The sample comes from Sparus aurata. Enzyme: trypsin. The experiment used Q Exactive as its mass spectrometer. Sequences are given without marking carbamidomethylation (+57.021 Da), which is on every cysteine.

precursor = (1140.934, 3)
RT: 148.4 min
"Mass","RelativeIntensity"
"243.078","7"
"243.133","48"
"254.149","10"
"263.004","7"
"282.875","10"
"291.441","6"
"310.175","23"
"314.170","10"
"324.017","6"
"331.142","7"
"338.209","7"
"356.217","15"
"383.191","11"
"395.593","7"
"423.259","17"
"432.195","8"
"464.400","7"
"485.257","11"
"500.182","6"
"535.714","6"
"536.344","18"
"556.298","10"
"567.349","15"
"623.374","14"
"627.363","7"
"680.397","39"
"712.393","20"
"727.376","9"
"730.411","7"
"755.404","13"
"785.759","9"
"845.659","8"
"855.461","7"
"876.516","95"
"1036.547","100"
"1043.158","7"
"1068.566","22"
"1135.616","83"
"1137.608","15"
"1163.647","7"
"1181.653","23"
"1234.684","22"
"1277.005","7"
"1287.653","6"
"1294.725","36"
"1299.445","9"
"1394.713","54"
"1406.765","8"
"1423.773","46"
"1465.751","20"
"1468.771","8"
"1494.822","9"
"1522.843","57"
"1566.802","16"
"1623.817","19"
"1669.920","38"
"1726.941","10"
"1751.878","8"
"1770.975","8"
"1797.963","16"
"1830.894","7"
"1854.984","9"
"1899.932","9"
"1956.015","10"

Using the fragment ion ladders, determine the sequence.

The 3+ precursor ion, m/z 1140.934, has neutral mass 3419.780 Da.

y ions, from the C-terminus, starting at water plus a proton (19.018):
y2 310.175: +291.157 = a gap, perhaps K + Y
y3 423.259: +113.084 = L/I
y4 536.344: +113.085 = L/I
y5 623.374: +87.030 = S
y6 680.397: +57.023 = G
y8 876.516: +196.119 = a gap, perhaps P + V
y9 1036.547: +160.031 = C(+57.02)
y10 1135.616: +99.069 = V
y11 1234.684: +99.068 = V
y12 1394.713: +160.029 = C(+57.02)
y13 1465.751: +71.038 = A
y14 1566.802: +101.051 = T
y15 1623.817: +57.015 = G
y? 1751.878: +128.061 = a gap, perhaps Q, or A + G
What remains between the final y ion and the whole peptide (MH+)? 1668.91 = an unread stretch

The b ions, taken from the N-terminus, build up from a proton (1.007):
b2 243.133: +242.126 = a gap, perhaps E + L/I, or K + N
b3 356.217: +113.084 = L/I
b4 485.257: +129.040 = E
b5 556.298: +71.041 = A
b? 1068.566: +512.268 = an unread stretch
b? 1181.653: +113.087 = L/I
b? 1294.725: +113.072 = L/I
b? 1423.773: +129.048 = E
b? 1522.843: +99.070 = V
b? 1669.920: +147.077 = F
b? 1726.941: +57.021 = G
b? 1797.963: +71.022 = A
b? 1854.984: +57.021 = G

What the steps support is <242.126>LEA<512.268>LLEVFGAGTACVVC<196.119>GSLL<291.157>; they leave the rest open. Leu and Ile weigh the same, so both are written L.

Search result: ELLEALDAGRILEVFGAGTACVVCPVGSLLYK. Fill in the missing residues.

The gap of 242.126 is EL, calculated 242.127.
The gap of 512.268 is LDAGR, calculated 512.271.
The gap of 196.119 is PV, calculated 196.121.
The gap of 291.157 is YK, calculated 291.158.
Its calculated mass is 3419.783 Da, and the precursor gives 3419.780.

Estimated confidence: 0.98
Identified fragments: 1036.547: y9; 876.516: y8; 1135.616: y10; 1522.843: b14; 1394.713: y12; 243.133: b2; 1423.773: b13; 680.397: y6; 1669.920: b15; 1294.725: b12; 310.175: y2; 1181.653: b11; 1234.684: y11; 1068.566: b10; 1465.751: y13; 712.393: b13^2; 1623.817: y15; 536.344: y4; 423.259: y3; 1797.963: b17; 1566.802: y14; 567.349: internal-PVGSLL; 356.217: b3; 623.374: y5; 485.257: b4; 1726.941: b16; 254.149: internal-PVG; 556.298: b5; 314.170: internal-LEA; 1854.984: b18; 1468.771: y28^2; 1751.878: y17; 331.142: internal-ACV; 1163.647: b11-H2O; 338.209: b3-H2O